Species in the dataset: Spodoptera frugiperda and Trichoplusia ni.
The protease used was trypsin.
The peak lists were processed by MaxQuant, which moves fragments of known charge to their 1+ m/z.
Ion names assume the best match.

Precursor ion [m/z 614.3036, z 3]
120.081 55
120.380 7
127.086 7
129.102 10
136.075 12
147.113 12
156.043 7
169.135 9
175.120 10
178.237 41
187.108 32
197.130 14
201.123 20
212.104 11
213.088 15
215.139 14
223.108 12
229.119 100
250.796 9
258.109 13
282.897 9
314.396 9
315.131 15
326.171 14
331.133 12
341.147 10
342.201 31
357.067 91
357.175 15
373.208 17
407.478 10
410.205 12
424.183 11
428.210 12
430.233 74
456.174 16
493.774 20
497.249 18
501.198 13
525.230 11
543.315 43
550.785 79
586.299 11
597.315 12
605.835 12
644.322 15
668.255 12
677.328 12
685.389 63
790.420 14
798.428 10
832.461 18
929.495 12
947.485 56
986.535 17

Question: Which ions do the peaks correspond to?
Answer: 120.081 imm. F, 129.102 y1-H2O, 147.113 y1, 187.108 y3^2+, 201.123 a2, 212.104 int(PN), 213.088 int(PD), 229.119 b2, 326.171 int(LPD), 341.147 int(PNE), 342.201 b3, 373.208 y3, 424.183 int(PDPN), 430.233 y4, 456.174 int(DPNE), 543.315 y5, 597.315 y6-NH3, 644.322 y12^2+, 668.255 int(PDPNED), 685.389 y7, 832.461 y8, 947.485 y9

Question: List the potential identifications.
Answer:
* VELPDPNEDFAALGPEK (0.99)